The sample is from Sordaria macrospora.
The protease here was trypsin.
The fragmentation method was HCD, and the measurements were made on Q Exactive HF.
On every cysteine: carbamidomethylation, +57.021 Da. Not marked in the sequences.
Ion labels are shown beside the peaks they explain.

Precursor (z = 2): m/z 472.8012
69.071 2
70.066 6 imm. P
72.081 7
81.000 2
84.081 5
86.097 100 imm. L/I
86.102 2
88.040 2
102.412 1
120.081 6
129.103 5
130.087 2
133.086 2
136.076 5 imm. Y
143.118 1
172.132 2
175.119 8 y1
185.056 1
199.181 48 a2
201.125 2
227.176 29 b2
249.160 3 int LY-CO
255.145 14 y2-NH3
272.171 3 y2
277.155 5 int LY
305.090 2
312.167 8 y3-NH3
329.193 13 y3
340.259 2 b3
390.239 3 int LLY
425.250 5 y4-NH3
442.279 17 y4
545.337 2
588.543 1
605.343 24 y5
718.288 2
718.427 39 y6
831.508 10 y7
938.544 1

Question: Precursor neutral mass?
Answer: 943.588 Da, from (m/z − 1.00728) × 2.

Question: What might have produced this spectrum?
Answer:
1) ILLYLGPR (99%)

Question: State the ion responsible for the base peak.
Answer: The ion at m/z 86.097 is imm. L/I, corresponding to the immonium ion of leucine or isoleucine.

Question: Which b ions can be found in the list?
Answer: b2 and b3.

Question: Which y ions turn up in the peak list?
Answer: y1, y2, y3, y4, y5, y6 and y7.